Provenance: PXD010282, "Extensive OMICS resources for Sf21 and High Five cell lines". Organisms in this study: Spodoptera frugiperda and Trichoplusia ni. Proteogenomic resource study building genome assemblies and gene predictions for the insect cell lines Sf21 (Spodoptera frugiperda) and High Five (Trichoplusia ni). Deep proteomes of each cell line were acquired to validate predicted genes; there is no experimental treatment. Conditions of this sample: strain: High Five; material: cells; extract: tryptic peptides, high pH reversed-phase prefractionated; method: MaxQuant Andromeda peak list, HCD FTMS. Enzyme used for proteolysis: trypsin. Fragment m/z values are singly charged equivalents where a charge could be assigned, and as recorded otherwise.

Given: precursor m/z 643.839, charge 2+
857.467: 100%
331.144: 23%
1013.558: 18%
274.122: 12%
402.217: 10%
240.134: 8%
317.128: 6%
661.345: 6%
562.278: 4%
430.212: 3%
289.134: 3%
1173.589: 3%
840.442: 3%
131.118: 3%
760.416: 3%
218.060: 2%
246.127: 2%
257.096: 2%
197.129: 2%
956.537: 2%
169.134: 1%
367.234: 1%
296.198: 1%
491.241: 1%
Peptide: IC[Carbamidomethyl]GVPVVAMQGR
ID confidence: very strong, 99%
PTMs: carbamidomethylation on C2
Theoretical neutral mass: 1285.6635 Da
Cleavages seen: 8 of 11
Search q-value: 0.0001
Protein: Purine nucleoside phosphorylase (LOC113496055, A0A7E5VS26)
Protein's organism: Trichoplusia ni
Precursor neutral mass: 1285.663 Da
Stretches of unproven order: M9-R12
Peaks accounted for: 491.241 = y4, 562.278 = y5, 661.345 = y6, 760.416 = y7, 857.467 = y8, 956.537 = y9, 1013.558 = y10, 1173.589 = y11, 274.122 = b2, 331.144 = b3, 430.212 = b4, 840.442 = y8-NH3, 246.127 = a2, 402.217 = a4, 169.134 = internal VP-CO, 197.129 = internal VP, 218.060 = internal C[Carbamidomethyl]G, 296.198 = internal VPV, 317.128 = internal C[Carbamidomethyl]GV, 367.234 = internal PVVA